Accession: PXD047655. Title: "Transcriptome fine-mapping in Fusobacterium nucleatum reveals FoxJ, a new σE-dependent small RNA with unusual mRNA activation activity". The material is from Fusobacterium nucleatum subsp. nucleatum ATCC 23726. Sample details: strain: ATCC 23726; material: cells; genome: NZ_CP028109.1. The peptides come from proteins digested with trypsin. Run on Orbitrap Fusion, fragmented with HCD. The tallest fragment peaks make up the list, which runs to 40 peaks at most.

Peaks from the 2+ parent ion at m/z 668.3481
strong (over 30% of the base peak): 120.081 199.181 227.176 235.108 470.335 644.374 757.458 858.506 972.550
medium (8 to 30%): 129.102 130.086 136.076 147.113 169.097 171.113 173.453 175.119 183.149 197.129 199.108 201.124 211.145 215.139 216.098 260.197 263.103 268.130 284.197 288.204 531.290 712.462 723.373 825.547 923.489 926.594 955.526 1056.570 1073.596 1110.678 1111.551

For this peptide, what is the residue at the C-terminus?
Arginine, R.

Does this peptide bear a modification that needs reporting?
No.

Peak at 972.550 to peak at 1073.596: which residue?
The spacing of 101.046 matches threonine (T), whose residue mass is 101.048.

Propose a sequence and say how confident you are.
DFTNTLLNEIR (prob. 99%)

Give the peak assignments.
y1 = 175.119; y2 = 288.204; y4 = 531.290; y5 = 644.374; y6 = 757.458; y7 = 858.506; y8 = 972.550; y9 = 1073.596; b2 = 263.103; y8-NH3 = 955.526; y9-NH3 = 1056.570; a2 = 235.108; TL-H2O internal = 197.129; LL-CO internal = 199.181; TL internal = 215.139; TN internal = 216.098; LL internal = 227.176; imm F = 120.081

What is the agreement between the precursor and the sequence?
-1.0 ppm, based on a calculated m/z of 668.3488.

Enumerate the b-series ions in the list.
b2.